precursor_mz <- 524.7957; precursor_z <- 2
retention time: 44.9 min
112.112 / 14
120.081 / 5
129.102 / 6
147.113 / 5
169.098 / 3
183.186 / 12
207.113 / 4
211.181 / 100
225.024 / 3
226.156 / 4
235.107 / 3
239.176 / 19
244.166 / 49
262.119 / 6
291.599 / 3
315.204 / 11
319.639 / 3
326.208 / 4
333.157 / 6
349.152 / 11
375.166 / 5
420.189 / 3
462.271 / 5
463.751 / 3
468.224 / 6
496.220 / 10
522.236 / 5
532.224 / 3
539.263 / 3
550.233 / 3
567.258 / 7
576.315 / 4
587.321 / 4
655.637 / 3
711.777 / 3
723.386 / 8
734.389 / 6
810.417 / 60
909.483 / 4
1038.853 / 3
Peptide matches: {"(+26)-IVSFNFAPK": "probable"}
Modifications: an acetaldehyde adduct on the N-terminus; Theoretical neutral mass: 1047.5753 Da; Precursor mass error: +1.5 ppm; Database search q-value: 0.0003; Residues the ladder does not order: none
Explained peaks:
147.113: y1
244.166: y2
315.204: y3
462.271: y4
576.315: y5
723.386: y6
810.417: y7
909.483: y8
239.176: b2
326.208: b3
587.321: b5
734.389: b6
129.102: y1-18
226.156: y2-18
112.112: a1
211.181: a2
169.098: int AP
207.113: int SF-28
235.107: int SF
262.119: int FN
333.157: int NFA
349.152: int SFN
496.220: int SFNF
120.081: immonium F

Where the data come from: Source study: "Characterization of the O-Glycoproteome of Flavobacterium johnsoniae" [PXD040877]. Derived from Flavobacterium johnsoniae UW101. Digestion: trypsin. These spectra were measured on Orbitrap Fusion Lumos.